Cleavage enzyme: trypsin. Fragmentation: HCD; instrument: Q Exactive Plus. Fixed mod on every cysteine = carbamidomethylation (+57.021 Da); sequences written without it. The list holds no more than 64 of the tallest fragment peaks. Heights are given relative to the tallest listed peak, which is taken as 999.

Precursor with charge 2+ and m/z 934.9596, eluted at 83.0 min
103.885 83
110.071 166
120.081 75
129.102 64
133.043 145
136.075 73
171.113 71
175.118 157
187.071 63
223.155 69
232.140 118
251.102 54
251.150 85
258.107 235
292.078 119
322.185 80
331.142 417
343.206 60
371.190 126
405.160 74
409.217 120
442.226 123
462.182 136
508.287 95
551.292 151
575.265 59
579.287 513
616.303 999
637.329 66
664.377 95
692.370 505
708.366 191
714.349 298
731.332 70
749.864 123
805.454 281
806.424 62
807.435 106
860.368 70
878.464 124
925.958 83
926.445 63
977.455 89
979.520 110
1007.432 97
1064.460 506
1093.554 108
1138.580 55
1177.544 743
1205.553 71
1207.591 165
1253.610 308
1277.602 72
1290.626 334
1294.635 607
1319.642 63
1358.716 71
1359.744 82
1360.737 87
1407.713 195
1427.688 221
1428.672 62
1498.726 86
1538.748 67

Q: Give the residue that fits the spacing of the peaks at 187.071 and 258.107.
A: With a residue mass of 71.037, alanine (A) matches the gap of 71.036.

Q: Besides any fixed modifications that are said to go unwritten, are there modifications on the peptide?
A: No.

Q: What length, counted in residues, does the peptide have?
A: It has 18 residues.

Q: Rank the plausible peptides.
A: DAALAHIIGFEDPSAEGR, almost certain, 99%

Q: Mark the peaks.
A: 110.071: H immonium, 120.081: F immonium, 175.118: y1, 187.071: b2, 223.155: internal HI-CO, 232.140: y2, 251.150: internal HI, 258.107: b3, 322.185: internal LAH, 371.190: b4, 442.226: b5, 551.292: a6, 579.287: b6, 616.303: y6, 664.377: a7, 692.370: b7, 714.349: y13^2, 731.332: y7, 749.864: y14^2, 805.454: b8, 860.368: y8, 925.958: precursor-H2O^2, 926.445: precursor-NH3^2, 1007.432: y9, 1064.460: y10, 1138.580: b11, 1177.544: y11, 1253.610: b12, 1290.626: y12, 1427.688: y13, 1498.726: y14
Likely co-fragmented peptide: AVCMISNNTAVAEVFSR (2+), giving 171.113: b2, 331.142: b3, 409.217: y3, 462.182: b4, 508.287: y4, 575.265: b5, 637.329: y5, 708.366: y6, 807.435: y7, 878.464: y8, 979.520: y9, 1093.554: y10, 1294.635: y12, 1407.713: y13, 1538.748: y14